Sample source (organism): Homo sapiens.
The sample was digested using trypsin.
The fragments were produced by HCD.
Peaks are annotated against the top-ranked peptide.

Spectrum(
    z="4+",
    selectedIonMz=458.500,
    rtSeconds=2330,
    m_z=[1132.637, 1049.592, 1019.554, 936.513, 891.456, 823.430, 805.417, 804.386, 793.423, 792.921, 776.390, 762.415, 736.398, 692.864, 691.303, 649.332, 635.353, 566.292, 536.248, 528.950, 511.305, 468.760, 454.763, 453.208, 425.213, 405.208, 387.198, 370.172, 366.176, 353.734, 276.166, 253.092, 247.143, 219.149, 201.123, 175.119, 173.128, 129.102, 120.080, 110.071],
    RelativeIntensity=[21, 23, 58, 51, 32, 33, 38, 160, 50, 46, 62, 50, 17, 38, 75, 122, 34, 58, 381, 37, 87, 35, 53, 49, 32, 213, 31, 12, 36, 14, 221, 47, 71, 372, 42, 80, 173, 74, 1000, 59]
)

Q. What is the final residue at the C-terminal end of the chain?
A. Arginine, symbol R.

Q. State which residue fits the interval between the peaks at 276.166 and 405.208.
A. Gap: 129.042 | Match: glutamate (E) | Residue mass: 129.043

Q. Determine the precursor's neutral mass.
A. M = (m/z − 1.00728) × 4 = 1829.971 Da.

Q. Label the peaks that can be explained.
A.
120.080  imm(F)
536.248  y4
219.149  a2
276.166  y2
405.208  y3
173.128  internal SL-CO
649.332  y5
175.119  y1
247.143  b2
110.071  imm(H)
1019.554  y8
793.423  y13^2+ 13C
762.415  y6
453.208  internal SLDH
253.092  internal DH
792.921  y13^2+
201.123  internal SL
692.864  y11^2+
528.950  y13^3+
366.176  internal LDH
635.353  y10^2+
891.456  y7
387.198  y3-H2O
1132.637  y9

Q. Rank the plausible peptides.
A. FVSLDHIKELLMETR 99%

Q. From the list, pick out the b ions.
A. b2.

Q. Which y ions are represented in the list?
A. y1, y2, y3, y4, y5, y6, y7, y8, y9, y10, y11 and y13.